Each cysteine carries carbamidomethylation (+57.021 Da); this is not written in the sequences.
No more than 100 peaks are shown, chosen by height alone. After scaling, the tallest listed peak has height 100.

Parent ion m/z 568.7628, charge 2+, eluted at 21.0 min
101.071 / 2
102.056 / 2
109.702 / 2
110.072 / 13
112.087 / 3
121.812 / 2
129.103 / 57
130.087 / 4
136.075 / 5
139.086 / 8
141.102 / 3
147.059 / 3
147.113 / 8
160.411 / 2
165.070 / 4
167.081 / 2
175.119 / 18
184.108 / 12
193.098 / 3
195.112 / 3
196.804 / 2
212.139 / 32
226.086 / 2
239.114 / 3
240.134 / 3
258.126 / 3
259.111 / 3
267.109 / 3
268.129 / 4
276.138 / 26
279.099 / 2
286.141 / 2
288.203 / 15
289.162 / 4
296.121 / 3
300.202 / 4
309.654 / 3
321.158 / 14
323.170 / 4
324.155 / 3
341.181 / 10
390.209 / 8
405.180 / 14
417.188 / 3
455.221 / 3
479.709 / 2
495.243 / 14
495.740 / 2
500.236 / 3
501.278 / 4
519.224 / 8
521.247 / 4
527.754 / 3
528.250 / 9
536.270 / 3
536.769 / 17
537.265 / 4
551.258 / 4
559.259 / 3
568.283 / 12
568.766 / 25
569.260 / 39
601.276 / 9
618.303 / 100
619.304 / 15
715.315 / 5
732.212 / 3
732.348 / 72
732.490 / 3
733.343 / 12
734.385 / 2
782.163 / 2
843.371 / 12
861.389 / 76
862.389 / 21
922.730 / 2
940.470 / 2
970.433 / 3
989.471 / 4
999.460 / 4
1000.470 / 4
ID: M(ox)KENPMTNR (confidence 0.99)
Modified residues: oxidation on M1; Formula: C44H77N15O16S2; Precursor mass error: -0.3 ppm
Peak annotations: 618.303 (y5) | 861.389 (y7) | 732.348 (y6) | 212.139 (b2-CH4SO) | 276.138 (b2) | 568.766 (precursor 2+) | 862.389 (y7 iso1) | 175.119 (y1) | 619.304 (y5 iso1) | 495.243 (y8 2+) | 405.180 (b3) | 843.371 (y7-H2O) | 341.181 (b3-CH4SO) | 601.276 (y5-NH3) | 390.209 (y3) | 519.224 (b4) | 715.315 (y6-NH3) | 289.162 (y2) | 521.247 (y4) | 309.654 (y5 2+) | 112.087 (immonium R-NH3) | 259.111 (b2-NH3) | 258.126 (b2-H2O) | 102.056 (immonium E)

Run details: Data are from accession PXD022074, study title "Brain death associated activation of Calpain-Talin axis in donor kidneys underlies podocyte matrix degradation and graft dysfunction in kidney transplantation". The origin of the sample is Homo sapiens. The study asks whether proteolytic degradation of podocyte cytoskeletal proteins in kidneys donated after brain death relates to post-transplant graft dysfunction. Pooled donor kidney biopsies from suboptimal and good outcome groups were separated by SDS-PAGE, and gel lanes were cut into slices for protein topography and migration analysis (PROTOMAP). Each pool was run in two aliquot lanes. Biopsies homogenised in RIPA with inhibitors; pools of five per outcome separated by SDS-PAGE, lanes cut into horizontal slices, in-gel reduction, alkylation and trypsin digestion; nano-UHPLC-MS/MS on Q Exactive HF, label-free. Recorded for this sample: run type: fraction series; material: kidney cortex biopsy, pooled; fraction: gel slice 16. enzyme=trypsin. Instrument = Q Exactive HF.